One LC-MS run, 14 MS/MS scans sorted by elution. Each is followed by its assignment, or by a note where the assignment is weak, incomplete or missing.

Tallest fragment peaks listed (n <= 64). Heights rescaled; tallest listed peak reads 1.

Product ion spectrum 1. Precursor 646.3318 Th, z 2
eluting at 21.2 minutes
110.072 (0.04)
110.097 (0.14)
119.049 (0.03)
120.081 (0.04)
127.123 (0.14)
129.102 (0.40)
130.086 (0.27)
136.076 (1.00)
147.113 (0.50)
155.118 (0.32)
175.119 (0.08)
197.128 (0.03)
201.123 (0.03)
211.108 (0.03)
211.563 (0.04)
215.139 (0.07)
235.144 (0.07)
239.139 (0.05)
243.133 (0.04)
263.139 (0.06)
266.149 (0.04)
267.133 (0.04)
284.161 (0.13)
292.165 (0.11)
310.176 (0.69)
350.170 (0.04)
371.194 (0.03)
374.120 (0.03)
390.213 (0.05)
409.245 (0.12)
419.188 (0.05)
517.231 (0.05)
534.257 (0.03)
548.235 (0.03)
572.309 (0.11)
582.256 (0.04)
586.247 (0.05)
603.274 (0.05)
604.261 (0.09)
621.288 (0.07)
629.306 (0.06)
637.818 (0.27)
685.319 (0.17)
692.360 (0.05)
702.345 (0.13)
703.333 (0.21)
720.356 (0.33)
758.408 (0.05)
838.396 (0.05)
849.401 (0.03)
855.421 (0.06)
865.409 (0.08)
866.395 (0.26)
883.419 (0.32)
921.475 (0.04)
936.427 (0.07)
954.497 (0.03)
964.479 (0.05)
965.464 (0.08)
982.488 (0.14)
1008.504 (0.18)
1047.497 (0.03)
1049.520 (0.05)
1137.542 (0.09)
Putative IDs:
#1 (+26)-KESYSVYVYK (high)
Precursor mass error: -0.4 ppm; Matched intensity: 83%; Backbone bonds with an ion: 9 of 9; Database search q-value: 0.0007
Peak assignments:
imm(Y) 136.076
y2 310.176
y1 147.113
y1-H2O 129.102
b6 720.356
b1 155.118
b7 883.419
y1-NH3 130.086
prec-NH3^2 637.818
b7-NH3 866.395
b6-NH3 703.333
y8 1008.504
b8 982.488
a1 127.123
b6-H2O 702.345
b2 284.161
y3 409.245
y2-H2O 292.165
y4 572.309
b5-NH3 604.261
y9 1137.542
b8-NH3 965.464
b7-H2O 865.409
internal-VY-CO 235.144
b5 621.288
a7 855.421
internal-VY 263.139
y6 758.408
b8-H2O 964.479
b5-H2O 603.274
b4-NH3 517.231
a6 692.360
internal-YSV 350.170
b2-H2O 266.149
y7 921.475
b2-NH3 267.133
b4 534.257
a8 954.497
b3 371.194

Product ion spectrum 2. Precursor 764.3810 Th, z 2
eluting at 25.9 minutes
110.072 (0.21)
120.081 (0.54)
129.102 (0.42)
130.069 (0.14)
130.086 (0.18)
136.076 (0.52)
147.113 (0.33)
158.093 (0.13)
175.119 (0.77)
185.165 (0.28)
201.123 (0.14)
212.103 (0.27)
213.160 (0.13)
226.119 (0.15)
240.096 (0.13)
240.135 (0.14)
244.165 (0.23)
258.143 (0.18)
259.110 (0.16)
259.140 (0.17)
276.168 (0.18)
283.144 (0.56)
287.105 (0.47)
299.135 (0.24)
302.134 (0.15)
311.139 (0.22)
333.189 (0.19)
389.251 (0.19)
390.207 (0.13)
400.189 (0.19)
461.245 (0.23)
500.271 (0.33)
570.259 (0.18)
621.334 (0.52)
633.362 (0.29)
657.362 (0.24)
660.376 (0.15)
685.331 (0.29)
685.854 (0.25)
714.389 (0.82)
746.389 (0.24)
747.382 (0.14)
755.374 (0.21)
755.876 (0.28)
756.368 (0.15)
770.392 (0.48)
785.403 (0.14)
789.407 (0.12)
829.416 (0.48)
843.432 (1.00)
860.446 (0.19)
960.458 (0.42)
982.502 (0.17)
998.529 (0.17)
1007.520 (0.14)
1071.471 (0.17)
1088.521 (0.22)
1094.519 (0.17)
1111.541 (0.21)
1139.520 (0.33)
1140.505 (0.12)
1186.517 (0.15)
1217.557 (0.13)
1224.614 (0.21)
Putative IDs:
#1 (+26)-MELERPGGNEITR (high)
Precursor mass error: -2.4 ppm; Matched intensity: 40%; Backbone bonds with an ion: 9 of 12; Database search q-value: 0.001
Peak assignments:
y8 843.432
y1 175.119
y11^2 621.334
b2 287.105
b10 1139.520
y9^2 500.271
b5 685.331
prec-NH3^2 755.876
internal-PGG 212.103
y12^2 685.854
y7 746.389
y10-NH3 1111.541
y11-NH3 1224.614
prec-H2O^2 755.374
y3 389.251
b3 400.189
b10^2 570.259
y2 276.168
y9-NH3 982.502
y2-NH3 259.140
a2 259.110
a1 130.069
y1-NH3 158.093

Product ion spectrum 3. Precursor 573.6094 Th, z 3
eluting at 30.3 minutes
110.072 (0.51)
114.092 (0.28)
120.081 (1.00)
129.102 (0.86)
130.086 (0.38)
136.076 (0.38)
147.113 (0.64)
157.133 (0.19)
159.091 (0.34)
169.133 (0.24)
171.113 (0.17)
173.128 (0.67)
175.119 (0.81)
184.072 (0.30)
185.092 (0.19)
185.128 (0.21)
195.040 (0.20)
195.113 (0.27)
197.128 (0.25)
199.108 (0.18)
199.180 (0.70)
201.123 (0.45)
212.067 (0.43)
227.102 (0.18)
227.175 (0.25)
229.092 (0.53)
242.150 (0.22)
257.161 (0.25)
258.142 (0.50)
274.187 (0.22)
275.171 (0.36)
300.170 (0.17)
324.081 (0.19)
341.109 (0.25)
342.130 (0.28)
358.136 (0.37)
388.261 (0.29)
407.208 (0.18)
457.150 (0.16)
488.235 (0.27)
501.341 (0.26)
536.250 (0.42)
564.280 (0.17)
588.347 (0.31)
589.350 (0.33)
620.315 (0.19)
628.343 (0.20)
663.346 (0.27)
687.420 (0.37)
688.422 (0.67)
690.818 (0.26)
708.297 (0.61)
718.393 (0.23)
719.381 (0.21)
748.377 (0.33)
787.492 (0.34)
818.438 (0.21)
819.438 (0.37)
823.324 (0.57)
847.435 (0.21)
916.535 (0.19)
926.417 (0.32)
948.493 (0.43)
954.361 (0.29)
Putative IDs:
#1 (ac)-VAKPVVEMDGDEMTR (low)
Peak assignments:
y1 175.119
y6 708.297
y7 823.324
y4 536.250
y8 954.361
a1 114.092
b2-H2O 195.113
a2 185.128
y3 407.208
b3^2 171.113

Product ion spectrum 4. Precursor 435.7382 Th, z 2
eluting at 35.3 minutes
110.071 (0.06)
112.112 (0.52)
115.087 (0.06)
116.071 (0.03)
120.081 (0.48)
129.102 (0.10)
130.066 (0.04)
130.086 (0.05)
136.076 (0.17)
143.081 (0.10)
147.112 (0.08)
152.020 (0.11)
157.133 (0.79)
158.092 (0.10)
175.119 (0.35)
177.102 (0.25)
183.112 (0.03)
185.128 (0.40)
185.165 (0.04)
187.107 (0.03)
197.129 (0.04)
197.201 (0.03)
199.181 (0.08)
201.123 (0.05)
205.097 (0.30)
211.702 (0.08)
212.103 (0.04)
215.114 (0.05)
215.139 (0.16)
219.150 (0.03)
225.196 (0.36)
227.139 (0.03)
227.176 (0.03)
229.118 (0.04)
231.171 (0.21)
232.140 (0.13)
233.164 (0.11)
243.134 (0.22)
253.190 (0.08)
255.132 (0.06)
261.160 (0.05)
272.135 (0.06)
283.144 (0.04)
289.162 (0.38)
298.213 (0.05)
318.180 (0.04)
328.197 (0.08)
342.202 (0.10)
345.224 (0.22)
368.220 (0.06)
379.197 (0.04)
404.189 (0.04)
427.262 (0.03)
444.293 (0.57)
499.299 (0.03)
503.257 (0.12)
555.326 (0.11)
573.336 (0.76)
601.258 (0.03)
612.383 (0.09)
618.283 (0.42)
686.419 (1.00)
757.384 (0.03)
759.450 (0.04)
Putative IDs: no peptide assigned

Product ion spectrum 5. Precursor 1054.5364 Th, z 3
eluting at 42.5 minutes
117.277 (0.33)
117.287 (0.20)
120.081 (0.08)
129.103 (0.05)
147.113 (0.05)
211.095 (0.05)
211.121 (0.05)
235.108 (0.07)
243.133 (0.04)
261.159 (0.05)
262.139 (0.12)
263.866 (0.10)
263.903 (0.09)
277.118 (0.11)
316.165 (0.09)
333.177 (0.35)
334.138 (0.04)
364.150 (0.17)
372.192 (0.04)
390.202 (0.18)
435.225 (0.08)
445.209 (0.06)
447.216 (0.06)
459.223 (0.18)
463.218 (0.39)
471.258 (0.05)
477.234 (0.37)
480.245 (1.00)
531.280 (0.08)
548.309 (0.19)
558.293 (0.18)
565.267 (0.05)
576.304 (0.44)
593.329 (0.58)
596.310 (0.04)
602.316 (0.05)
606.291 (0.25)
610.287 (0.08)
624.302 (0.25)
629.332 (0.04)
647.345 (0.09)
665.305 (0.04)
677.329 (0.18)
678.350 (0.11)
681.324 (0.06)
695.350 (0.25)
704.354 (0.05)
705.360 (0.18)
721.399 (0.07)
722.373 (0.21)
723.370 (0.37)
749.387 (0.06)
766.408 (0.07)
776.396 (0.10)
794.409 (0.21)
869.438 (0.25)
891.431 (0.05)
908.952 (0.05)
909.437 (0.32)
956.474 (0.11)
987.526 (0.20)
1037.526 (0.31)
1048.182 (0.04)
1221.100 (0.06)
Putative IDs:
#1 SLGNVIHPDVVVN(deam)GGQDQSKEPPYGADVLR (very low)
Peak assignments:
b16^2 794.409
y9 987.526
y7-NH3 776.396
b7 721.399
y23^2 1221.100
y17^2 908.952
b5 471.258
b4 372.192

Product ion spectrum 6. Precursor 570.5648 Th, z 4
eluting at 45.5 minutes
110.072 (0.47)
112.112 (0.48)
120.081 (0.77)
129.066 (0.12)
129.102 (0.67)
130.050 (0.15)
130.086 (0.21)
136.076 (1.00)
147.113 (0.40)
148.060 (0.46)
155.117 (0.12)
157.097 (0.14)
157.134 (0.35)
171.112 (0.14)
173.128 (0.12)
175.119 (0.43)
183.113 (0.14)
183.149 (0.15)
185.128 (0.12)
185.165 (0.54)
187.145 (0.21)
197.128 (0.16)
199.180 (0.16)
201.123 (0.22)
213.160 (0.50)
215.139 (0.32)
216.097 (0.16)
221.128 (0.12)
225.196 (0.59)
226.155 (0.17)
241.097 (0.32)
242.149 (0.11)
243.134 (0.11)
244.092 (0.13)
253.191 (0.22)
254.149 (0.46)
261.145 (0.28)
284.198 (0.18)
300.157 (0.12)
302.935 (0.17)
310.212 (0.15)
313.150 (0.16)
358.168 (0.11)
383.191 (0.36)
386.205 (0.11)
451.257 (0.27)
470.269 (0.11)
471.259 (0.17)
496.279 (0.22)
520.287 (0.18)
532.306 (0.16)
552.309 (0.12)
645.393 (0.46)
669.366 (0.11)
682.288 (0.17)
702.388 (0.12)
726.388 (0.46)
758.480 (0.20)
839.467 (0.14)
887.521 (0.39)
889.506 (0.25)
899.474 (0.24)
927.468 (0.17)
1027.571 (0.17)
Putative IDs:
#1 (+26)-IINEVKPTEIYNLGAQSHVK (low)
Peak assignments:
imm(Y) 136.076
y1-H2O 129.102
a2 225.196
a1 112.112
imm(H) 110.072
y7 726.388
y1 147.113
b2 253.191
b4 496.279
y1-NH3 130.086
internal-NEVK 471.259
y8 839.467
y4 470.269
y6 669.366
internal-LGA 242.149

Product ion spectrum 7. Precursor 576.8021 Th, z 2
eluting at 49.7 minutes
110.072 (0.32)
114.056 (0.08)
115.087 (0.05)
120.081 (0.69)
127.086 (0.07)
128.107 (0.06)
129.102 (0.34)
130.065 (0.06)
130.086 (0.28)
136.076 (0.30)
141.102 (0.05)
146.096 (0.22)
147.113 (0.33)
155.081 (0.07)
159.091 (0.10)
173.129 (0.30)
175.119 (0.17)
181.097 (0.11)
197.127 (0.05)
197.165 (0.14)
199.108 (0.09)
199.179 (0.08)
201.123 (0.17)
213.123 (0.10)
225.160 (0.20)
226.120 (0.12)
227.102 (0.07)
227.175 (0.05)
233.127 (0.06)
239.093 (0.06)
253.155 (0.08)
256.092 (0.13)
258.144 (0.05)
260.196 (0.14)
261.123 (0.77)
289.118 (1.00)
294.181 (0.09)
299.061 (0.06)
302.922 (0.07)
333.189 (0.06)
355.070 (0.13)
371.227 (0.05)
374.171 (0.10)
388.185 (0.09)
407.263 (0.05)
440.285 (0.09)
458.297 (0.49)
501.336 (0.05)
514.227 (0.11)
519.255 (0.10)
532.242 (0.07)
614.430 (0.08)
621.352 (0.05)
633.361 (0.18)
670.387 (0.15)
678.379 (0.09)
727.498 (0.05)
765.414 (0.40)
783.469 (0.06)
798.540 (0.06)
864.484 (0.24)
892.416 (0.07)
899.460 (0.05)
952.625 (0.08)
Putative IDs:
#1 (+26)-FDVSGYPTIK (low)
#2 (+26)-FDVSGYPTLK (low)
I/L variants: identical fragment masses.
Peak assignments (top candidate):
b2 289.118
a2 261.123
imm(F) 120.081
y4 458.297
y7 765.414
y1-H2O 129.102
y1 147.113
imm(Y) 136.076
y1-NH3 130.086
y8 864.484
a1 146.096
y2 260.196
b5-H2O 514.227
internal-PT-H2O 181.097
y6 678.379
y4-H2O 440.285
internal-PT 199.108
b3 388.185
b5 532.242
y5 621.352

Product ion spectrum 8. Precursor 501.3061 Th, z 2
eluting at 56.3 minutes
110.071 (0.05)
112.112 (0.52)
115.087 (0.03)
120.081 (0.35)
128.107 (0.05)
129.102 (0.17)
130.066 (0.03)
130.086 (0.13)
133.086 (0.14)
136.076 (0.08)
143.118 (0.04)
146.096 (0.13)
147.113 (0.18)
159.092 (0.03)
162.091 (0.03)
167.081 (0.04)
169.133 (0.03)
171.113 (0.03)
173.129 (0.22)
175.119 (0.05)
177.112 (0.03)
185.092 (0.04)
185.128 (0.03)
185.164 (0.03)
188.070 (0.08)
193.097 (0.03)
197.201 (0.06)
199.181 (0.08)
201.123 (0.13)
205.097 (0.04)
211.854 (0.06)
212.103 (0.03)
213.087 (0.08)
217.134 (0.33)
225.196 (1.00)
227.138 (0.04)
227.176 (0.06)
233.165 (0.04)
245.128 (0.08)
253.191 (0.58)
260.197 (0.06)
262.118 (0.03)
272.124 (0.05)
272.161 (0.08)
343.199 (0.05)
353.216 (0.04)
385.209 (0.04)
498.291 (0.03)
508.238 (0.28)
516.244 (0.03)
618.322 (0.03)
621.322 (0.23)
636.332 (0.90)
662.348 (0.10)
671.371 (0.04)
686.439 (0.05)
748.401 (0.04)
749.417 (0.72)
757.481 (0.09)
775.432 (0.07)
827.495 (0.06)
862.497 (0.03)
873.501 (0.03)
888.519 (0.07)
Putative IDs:
#1 (+26)-AFAEALLLK (moderate)
Peak assignments:
imm(F) 120.081
a2 217.134
y1 147.113
y1-H2O 129.102
y1-NH3 130.086
y7 757.481
b2 245.128
y2 260.197
y6 686.439
b5 516.244

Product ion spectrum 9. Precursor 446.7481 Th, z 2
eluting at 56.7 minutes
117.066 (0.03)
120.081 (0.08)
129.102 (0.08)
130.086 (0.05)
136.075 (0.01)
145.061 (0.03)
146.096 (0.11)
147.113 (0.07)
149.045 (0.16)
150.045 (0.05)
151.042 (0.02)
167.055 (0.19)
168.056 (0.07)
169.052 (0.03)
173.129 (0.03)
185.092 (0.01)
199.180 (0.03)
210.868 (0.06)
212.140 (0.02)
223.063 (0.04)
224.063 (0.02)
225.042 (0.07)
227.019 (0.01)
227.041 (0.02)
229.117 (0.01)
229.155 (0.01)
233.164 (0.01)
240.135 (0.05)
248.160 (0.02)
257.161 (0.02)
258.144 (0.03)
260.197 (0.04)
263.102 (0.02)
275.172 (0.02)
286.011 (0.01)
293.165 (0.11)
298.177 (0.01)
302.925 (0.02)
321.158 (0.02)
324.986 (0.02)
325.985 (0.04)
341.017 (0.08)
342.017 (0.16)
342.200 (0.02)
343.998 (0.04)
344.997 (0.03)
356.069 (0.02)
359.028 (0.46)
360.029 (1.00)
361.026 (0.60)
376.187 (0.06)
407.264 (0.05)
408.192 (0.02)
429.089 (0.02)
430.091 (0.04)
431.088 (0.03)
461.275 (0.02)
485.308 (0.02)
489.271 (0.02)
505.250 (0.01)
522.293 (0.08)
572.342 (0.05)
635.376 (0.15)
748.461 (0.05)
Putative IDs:
#1 (+26)-FFSPLQK (low)
Peak assignments:
a2 293.165
a1 146.096
y1-H2O 129.102
imm(F) 120.081
y1 147.113
y5 572.342
y1-NH3 130.086
y2-NH3 258.144
b3 408.192
b2 321.158
y2-H2O 257.161
y4 485.308
y2 275.172
b4 505.250

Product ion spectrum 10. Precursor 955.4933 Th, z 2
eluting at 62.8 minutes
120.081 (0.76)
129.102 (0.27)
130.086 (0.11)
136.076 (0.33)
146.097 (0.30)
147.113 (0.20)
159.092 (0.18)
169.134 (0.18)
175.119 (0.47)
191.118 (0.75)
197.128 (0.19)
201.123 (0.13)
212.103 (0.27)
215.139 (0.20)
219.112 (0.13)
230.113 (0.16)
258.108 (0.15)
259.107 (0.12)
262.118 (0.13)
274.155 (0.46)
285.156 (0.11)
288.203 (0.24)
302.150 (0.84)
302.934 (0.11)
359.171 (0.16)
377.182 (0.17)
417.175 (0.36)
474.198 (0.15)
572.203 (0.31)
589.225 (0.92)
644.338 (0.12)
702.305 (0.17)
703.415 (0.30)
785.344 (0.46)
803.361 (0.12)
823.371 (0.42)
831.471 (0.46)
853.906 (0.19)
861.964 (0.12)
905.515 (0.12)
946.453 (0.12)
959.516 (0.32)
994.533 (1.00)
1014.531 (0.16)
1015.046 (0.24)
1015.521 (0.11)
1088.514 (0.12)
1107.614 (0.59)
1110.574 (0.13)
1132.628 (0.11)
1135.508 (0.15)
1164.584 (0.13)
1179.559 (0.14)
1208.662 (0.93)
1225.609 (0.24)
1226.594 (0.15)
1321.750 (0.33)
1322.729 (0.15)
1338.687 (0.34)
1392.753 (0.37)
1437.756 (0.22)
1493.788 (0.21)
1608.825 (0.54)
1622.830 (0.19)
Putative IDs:
#1 (+26)-FQDGDLTLYQSNTILR (high)
Precursor mass error: +7.3 ppm; Matched intensity: 58%; Backbone bonds with an ion: 11 of 15; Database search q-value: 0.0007
Peak assignments:
y8 994.533
y10 1208.662
b5 589.225
b2 302.150
imm(F) 120.081
y9 1107.614
y14 1608.825
y1 175.119
y7 831.471
b7-H2O 785.344
a2 274.155
b3 417.175
imm(Y) 136.076
y11 1321.750
b5-NH3 572.203
y6 703.415
a1 146.097
y2 288.203
y13 1493.788
internal-LT 215.139
internal-LT-H2O 197.128
b6 702.305
b4 474.198
b7 803.361

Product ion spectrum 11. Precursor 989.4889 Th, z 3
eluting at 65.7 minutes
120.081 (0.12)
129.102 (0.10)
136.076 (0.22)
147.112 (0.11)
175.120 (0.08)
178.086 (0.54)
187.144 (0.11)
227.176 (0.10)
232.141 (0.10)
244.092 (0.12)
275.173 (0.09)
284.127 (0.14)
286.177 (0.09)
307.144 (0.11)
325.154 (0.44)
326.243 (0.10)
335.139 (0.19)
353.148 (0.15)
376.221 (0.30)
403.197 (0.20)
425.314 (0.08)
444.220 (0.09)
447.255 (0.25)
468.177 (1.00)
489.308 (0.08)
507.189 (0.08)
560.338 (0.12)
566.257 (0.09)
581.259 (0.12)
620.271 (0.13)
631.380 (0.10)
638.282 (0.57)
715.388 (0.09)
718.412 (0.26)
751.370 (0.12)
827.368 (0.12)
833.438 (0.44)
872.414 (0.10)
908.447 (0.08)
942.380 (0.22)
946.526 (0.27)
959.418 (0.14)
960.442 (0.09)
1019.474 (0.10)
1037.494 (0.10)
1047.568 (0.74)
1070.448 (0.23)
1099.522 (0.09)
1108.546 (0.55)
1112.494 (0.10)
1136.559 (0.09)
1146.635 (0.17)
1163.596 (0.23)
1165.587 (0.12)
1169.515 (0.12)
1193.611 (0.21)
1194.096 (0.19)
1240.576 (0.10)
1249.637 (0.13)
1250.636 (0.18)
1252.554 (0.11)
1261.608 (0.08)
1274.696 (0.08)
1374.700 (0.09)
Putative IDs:
#1 (ac)-YFDLGLPNRDQTDDQVTIDSALATQK (high)
Formula: C128H200N34O47; Precursor mass error: +4.8 ppm; Matched intensity: 66%; Backbone bonds with an ion: 17 of 25; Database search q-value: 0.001
Peak assignments:
b3 468.177
y10 1047.568
b5 638.282
y20^2 1108.546
a1 178.086
y8 833.438
a2 325.154
y3 376.221
y9 946.526
y7 718.412
y4 447.255
imm(Y) 136.076
y22^2 1193.611
b2-H2O 335.139
y11 1146.635
b2 353.148
b5-H2O 620.271
imm(F) 120.081
y5 560.338
b4 581.259
internal-DQ 244.092
b6 751.370
y1 147.112
y1-H2O 129.102
y6 631.380
b16^2 960.442
y2 275.173
internal-LAT 286.177
y20-H2O^2 1099.522
y12 1274.696

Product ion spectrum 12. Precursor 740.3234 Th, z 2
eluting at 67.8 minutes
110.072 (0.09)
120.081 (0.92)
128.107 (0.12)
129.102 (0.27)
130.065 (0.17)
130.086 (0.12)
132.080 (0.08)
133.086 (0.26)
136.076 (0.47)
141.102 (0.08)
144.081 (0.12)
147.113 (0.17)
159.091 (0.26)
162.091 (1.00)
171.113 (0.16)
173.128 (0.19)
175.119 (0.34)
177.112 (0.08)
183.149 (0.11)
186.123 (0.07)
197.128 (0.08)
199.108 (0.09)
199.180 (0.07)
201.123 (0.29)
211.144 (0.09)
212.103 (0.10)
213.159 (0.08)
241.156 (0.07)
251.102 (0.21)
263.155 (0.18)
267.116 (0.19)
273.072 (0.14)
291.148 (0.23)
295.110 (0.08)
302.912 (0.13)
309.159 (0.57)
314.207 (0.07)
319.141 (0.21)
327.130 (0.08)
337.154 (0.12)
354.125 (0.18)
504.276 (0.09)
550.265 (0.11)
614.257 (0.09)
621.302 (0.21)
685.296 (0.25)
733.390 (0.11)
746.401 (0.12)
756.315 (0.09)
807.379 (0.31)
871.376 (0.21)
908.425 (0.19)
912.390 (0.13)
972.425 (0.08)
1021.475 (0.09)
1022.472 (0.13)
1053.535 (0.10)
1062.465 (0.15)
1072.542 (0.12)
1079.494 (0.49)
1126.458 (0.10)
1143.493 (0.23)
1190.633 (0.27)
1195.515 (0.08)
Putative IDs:
#1 (ac)-FFGNTWAEM(ox)YR (moderate)
Peak assignments:
a1 162.091
imm(F) 120.081
a2 309.159
y9-CH4SO 1079.494
imm(Y) 136.076
y1 175.119
y6-CH4SO 807.379
imm(W) 159.091
y5 685.296
y9 1143.493
y6 871.376
b2-H2O 319.141
y5-CH4SO 621.302
y7-CH4SO 908.425
y8-CH4SO 1022.472
b2 337.154
y4-CH4SO 550.265
y9-NH3 1126.458
y4 614.257
y7 972.425

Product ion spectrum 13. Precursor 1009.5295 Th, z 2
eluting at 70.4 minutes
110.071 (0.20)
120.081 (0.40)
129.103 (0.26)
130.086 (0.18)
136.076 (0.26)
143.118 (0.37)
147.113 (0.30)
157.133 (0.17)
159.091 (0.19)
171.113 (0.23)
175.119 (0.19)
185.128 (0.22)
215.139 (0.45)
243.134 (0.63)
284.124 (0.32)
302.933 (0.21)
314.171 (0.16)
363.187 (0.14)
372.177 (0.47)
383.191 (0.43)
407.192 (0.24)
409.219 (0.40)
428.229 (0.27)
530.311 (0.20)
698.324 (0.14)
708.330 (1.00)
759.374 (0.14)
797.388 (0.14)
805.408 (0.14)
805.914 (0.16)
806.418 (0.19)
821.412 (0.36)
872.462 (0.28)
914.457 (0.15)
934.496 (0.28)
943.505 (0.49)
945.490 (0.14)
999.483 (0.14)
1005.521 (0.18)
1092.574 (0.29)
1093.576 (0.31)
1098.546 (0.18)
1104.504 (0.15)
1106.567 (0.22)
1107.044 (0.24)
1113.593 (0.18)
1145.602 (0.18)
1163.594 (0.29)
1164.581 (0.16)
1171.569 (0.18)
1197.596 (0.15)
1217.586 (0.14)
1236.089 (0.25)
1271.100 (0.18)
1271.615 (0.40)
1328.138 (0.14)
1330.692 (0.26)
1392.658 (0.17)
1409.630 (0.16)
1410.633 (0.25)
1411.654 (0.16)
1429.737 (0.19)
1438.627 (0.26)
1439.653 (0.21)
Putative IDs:
#1 LAEQFVLLNLVYETTDK plus a sodium ion in place of a proton (+21.982 Da), site not determined (moderate)
Peak assignments:
imm(F) 120.081
y1 147.113
imm(Y) 136.076
y1-H2O 129.103
y11 1330.692
b2 185.128
y12 1429.737
y1-NH3 130.086
a2 157.133
b3 314.171
y9 1104.504
y10 1217.586
y3 363.187

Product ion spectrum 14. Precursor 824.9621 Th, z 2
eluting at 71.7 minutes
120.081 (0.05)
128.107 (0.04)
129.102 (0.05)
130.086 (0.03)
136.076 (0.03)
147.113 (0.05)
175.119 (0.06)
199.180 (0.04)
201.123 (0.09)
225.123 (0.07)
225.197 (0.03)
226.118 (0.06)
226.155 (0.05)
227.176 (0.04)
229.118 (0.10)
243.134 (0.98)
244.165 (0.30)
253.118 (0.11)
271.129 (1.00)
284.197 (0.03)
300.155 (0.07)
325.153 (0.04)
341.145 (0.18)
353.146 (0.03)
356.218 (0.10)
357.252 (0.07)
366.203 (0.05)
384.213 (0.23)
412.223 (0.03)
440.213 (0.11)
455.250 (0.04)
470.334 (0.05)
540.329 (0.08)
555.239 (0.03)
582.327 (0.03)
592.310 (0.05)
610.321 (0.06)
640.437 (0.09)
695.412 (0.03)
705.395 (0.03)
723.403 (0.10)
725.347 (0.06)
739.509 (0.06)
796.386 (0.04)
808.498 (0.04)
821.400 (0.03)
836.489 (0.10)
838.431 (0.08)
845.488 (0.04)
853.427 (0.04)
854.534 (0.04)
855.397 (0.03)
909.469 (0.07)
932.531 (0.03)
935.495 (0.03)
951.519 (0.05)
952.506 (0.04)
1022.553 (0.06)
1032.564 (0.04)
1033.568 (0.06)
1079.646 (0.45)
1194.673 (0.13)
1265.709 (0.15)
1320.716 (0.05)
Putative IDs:
#1 (ac)-DLLADPQDVGLLLPK (moderate)
Peak assignments:
b2 271.129
a2 243.134
y10 1079.646
y2 244.165
b3 384.213
internal-DPQ 341.145
y12 1265.709
y11 1194.673
b2-H2O 253.118
internal-PQDV 440.213
a3 356.218
y6 640.437
y10^2 540.329
internal-LAD 300.155
y3 357.252
internal-PQ 226.118
y7 739.509
internal-PQDVGL 610.321
y1-H2O 129.102
y1 147.113
b3-H2O 366.203
y4 470.334
y2-H2O 226.155
b4 455.250
y8 854.534
internal-LL-CO 199.180
internal-LL 227.176
internal-GLL 284.197
y1-NH3 130.086

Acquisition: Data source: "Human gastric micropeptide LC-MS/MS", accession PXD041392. organism=Homo sapiens. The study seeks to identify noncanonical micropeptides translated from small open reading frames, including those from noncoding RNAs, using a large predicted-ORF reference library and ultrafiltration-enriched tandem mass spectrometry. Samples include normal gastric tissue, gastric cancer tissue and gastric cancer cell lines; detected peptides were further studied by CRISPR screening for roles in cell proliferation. Sample conditions: extract: 3-10 kDa ultrafiltration fraction. The digest was prepared with trypsin. The spectra come from Orbitrap Fusion Lumos, and fragmentation was by HCD.